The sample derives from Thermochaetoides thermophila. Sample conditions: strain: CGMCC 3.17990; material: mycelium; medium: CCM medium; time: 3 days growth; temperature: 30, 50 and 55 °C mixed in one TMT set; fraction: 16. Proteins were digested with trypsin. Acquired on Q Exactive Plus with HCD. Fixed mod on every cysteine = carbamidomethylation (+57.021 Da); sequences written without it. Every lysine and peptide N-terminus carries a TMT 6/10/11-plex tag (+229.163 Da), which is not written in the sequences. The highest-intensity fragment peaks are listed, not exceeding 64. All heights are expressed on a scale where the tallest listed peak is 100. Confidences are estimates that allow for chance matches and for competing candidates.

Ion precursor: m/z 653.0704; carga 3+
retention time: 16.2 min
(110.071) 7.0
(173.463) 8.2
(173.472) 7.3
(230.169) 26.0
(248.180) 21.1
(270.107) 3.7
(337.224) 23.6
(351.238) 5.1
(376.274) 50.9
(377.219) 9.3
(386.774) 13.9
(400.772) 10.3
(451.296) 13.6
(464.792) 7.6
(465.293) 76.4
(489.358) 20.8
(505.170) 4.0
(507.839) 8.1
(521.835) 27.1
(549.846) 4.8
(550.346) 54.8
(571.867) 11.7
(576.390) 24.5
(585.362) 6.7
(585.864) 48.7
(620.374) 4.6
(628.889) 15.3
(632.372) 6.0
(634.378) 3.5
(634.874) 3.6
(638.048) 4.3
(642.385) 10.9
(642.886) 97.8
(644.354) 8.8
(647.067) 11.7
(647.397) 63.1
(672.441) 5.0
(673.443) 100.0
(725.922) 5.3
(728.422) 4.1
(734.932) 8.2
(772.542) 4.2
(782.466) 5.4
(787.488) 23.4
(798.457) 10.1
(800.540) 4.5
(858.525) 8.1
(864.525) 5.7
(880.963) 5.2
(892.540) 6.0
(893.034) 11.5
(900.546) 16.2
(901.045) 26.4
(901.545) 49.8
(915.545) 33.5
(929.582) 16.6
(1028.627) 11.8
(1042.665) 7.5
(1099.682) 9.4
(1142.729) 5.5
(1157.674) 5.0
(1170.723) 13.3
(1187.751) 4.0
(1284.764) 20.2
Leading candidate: KNVEIGANPSIK
Probability correct: 99%
Modifications: only the fixed ones; Calculated monoisotopic mass: 1956.1976 Da; Precursor mass error: -4.2 ppm; Share of listed intensity explained: 72%; Bond coverage: 10 of 11
What each peak is:
| m/z | ion |
|---|---|
| 230.17 | whole tag |
| 337.22 | y4++ |
| 351.24 | b2++ |
| 376.27 | y1 |
| 400.77 | b3++ |
| 465.29 | b4++ |
| 489.36 | y2 |
| 521.84 | b5++ |
| 550.35 | b6++ |
| 576.39 | y3 |
| 585.86 | b7++ |
| 634.38 | b8-NH3++ |
| 634.87 | b8-NH3++ isotope |
| 642.89 | b8++ |
| 647.07 | prec-H2O+++ |
| 647.40 | prec-NH3+++ |
| 673.44 | y4 |
| 725.92 | b10-H2O++ |
| 734.93 | b10++ |
| 772.54 | a3 |
| 782.47 | b11-H2O++ |
| 787.49 | y5 |
| 800.54 | b3 |
| 858.53 | y6 |
| 915.55 | y7 |
| 929.58 | b4 |
| 1028.63 | y8 |
| 1042.67 | b5 |
| 1099.68 | b6 |
| 1142.73 | a7 |
| 1157.67 | y9 |
| 1170.72 | b7 |
| 1284.76 | b8 |